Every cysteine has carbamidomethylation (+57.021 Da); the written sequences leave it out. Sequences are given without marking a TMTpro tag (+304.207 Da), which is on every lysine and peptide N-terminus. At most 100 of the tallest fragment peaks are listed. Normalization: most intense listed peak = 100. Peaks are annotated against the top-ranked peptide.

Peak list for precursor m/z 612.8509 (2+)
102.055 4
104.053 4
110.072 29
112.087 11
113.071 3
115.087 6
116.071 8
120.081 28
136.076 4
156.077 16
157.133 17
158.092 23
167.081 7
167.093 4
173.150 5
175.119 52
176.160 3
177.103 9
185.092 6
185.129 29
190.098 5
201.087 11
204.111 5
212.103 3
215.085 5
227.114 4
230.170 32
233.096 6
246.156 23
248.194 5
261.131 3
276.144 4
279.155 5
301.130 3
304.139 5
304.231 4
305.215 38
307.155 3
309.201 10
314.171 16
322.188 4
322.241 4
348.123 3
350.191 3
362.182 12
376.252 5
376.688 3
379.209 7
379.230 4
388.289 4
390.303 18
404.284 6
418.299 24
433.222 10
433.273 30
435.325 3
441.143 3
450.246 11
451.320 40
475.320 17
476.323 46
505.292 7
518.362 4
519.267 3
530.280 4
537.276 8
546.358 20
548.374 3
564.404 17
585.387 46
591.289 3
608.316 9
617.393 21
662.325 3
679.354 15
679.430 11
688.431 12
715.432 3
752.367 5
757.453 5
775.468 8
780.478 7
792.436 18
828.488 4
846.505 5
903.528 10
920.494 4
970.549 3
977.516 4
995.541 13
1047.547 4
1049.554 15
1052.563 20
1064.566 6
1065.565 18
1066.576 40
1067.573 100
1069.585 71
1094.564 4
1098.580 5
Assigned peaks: imm R-NH3 (112.09), imm F (120.08), y1-NH3 (158.09), y1 (175.12), whole tag (305.22), y2 (322.19), y3-NH3 (362.18), y3 (379.21), y4-NH3 (433.22), b1 (433.27), y4 (450.25), a2 (518.36), y5-H2O (519.27), y5 (537.28), b2 (546.36), y6-NH3 (591.29), y6 (608.32), b3 (617.39), y7-NH3 (662.33), y7 (679.35), b4 (688.43), b5-H2O (757.45), b5 (775.47), y8 (792.44), b6-H2O (828.49), b6 (846.51), b7 (903.53)
Peptide call: QLAASAGFR 0.90
Theoretical neutral mass: 1223.6947 Da
Mass error: -6.1 ppm
Intensity explained: 29%
Backbone bonds with an ion: 8 of 8
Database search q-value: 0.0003
Observed mass: 1223.687 Da
Order not fixed by the main ion series: none

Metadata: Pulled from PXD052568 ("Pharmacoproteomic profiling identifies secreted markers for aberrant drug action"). Sample species: Homo sapiens. Experimental condition: strain: HepaRG. The proteins were cleaved with trypsin.